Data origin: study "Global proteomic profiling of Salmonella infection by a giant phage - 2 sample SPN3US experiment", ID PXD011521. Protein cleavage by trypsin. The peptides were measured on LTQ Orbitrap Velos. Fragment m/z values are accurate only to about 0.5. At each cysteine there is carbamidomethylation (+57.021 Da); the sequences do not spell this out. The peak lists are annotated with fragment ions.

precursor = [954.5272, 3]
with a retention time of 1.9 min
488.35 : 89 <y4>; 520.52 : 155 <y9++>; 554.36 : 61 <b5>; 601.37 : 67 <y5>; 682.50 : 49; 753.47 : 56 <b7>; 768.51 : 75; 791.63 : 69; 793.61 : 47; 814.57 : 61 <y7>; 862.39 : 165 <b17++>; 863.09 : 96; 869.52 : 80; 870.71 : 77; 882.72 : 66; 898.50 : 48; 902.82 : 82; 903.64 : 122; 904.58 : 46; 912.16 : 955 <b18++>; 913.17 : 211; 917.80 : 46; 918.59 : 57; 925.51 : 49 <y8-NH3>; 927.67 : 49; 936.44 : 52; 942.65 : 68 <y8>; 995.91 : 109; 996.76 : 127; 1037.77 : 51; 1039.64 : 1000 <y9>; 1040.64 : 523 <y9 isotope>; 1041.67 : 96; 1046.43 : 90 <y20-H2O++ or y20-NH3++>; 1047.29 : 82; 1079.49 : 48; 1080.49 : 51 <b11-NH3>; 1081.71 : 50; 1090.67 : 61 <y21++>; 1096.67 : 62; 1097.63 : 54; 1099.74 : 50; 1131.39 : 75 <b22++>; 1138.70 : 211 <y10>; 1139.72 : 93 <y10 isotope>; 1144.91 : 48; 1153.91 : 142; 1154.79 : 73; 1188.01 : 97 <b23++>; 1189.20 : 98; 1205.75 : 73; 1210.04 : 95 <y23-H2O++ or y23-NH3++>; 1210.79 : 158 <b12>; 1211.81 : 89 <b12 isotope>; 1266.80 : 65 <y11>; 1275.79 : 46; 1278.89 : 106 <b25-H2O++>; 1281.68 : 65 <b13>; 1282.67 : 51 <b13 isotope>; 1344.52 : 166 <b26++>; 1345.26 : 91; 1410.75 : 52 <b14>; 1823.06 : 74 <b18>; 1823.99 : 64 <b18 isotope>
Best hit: AQILQQAGTSVLAQ(+0.98)ANQVPQNVLSLLR
Probability correct: 0.80
Also possible: AQILQQAGTSVLAQAN(+0.98)QVPQNVLSLLR (0.15)
The doubt is over which residue is modified.
Precursor neutral mass: 2860.560 Da